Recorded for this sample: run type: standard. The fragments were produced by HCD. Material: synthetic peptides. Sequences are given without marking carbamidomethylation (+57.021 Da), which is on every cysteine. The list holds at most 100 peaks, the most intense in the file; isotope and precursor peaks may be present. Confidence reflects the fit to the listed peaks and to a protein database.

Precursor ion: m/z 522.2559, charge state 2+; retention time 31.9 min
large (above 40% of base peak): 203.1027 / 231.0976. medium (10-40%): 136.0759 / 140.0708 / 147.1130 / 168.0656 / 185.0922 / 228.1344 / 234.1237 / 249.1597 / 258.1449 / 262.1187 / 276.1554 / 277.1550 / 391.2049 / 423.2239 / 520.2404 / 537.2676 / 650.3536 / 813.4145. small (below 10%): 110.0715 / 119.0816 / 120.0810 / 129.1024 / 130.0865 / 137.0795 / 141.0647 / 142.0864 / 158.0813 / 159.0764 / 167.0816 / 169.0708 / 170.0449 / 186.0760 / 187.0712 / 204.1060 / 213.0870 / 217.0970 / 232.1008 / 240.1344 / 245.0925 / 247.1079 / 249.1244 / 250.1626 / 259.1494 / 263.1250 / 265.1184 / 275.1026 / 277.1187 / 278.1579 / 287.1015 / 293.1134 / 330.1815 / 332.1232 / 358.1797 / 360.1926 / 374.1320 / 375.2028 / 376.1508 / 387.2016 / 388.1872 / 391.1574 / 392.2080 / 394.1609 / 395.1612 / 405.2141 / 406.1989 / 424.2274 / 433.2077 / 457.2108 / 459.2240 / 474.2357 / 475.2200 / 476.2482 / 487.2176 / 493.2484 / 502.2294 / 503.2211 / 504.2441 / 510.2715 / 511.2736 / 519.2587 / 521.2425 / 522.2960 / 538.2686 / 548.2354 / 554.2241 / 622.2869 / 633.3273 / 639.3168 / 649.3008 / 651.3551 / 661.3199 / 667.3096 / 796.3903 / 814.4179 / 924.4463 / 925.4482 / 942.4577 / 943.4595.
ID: TEYLNFEK
Match probability: 99%
Could also be: nothing close
Modified residues: none
Mass error: +0.1 ppm
Explained intensity: 74%
Cleavages seen: 7 of 7
Observed mass: 1042.497 Da
Order taken from the database: none
What each peak is: {"120.0810": "imm F", "129.1024": "y(1)-H2O+", "130.0865": "y(1)-NH3+", "136.0759": "imm Y", "137.0795": "imm Y iso1", "147.1130": "y(1)+", "203.1027": "a(2)+", "204.1060": "a(2)+ iso1", "213.0870": "b(2)-H2O+", "228.1344": "int. LN", "231.0976": "b(2)+", "232.1008": "b(2)+ iso1", "234.1237": "int. NF-CO", "249.1244": "int. FE-CO", "249.1597": "int. YL-CO", "250.1626": "int. YL-CO iso1", "258.1449": "y(2)-H2O+", "259.1494": "y(2)-H2O+ iso1", "262.1187": "int. NF", "263.1250": "int. NF iso1", "265.1184": "int. EY-CO", "275.1026": "int. EY-H2O", "276.1554": "y(2)+", "277.1187": "int. FE", "277.1550": "int. YL", "278.1579": "int. YL iso1", "293.1134": "int. EY", "375.2028": "int. LNF", "376.1508": "b(3)-H2O+", "394.1609": "b(3)+", "395.1612": "b(3)+ iso1", "405.2141": "y(3)-H2O+", "406.1989": "y(3)-NH3+", "423.2239": "y(3)+", "424.2274": "y(3)+ iso1", "504.2441": "int. LNFE", "519.2587": "y(4)-H2O+", "520.2404": "y(4)-NH3+", "521.2425": "y(4)-NH3+ iso1", "537.2676": "y(4)+", "538.2686": "int. YLNF", "633.3273": "y(5)-NH3+", "650.3536": "y(5)+", "651.3551": "y(5)+ iso1", "796.3903": "y(6)-NH3+", "813.4145": "y(6)+", "814.4179": "y(6)+ iso1", "924.4463": "y(7)-H2O+", "925.4482": "y(7)-H2O+ iso1", "942.4577": "y(7)+", "943.4595": "y(7)+ iso1"}